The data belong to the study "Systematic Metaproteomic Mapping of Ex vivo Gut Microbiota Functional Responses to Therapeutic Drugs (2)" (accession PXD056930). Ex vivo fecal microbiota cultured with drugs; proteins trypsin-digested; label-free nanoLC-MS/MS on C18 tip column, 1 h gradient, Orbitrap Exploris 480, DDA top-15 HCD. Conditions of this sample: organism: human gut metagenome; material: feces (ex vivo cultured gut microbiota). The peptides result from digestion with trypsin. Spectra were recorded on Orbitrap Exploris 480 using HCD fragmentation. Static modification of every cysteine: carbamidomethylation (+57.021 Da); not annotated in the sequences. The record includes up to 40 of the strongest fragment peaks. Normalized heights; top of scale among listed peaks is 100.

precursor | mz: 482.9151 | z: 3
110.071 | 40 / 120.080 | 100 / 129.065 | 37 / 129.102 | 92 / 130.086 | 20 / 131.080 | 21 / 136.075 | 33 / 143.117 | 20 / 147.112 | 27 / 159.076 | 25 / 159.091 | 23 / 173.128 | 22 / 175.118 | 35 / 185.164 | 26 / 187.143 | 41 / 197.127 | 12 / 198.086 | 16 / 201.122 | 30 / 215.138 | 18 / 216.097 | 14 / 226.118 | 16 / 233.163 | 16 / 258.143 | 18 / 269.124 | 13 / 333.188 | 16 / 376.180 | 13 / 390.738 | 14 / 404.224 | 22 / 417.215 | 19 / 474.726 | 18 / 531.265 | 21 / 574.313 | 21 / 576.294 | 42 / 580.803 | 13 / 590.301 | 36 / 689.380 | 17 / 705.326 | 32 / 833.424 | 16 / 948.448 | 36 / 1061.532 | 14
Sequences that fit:
* GASAVIDKDWASAR (confident, 99%)
Mods: none | Chemical formula: C62H99N19O21 | Intensity explained: 37% | Bond coverage: 11 of 13 | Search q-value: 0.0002 | Precursor neutral mass: 1445.723 Da | Order not shown by the fragments: G1-A2, S12-A13
Peaks accounted for:
110.071 | 40 n/a / 120.080 | 100 n/a / 129.065 | 37 b_2 / 129.102 | 92 n/a / 130.086 | 20 n/a / 131.080 | 21 n/a / 136.075 | 33 n/a / 143.117 | 20 n/a / 147.112 | 27 n/a / 159.076 | 25 n/a / 159.091 | 23 imm. W / 173.128 | 22 n/a / 175.118 | 35 y_1 / 185.164 | 26 n/a / 187.143 | 41 n/a / 197.127 | 12 n/a / 198.086 | 16 b_3-H2O / 201.122 | 30 n/a / 215.138 | 18 n/a / 216.097 | 14 b_3 / 226.118 | 16 n/a / 233.163 | 16 n/a / 258.143 | 18 internal SAV / 269.124 | 13 b_4-H2O / 333.188 | 16 y_3 / 376.180 | 13 n/a / 390.738 | 14 n/a / 404.224 | 22 y_4 / 417.215 | 19 y_7 2+ / 474.726 | 18 y_8 2+ / 531.265 | 21 y_9 2+ / 574.313 | 21 n/a / 576.294 | 42 n/a / 580.803 | 13 y_10 2+ / 590.301 | 36 y_5 / 689.380 | 17 n/a / 705.326 | 32 y_6 / 833.424 | 16 y_7 / 948.448 | 36 y_8 / 1061.532 | 14 y_9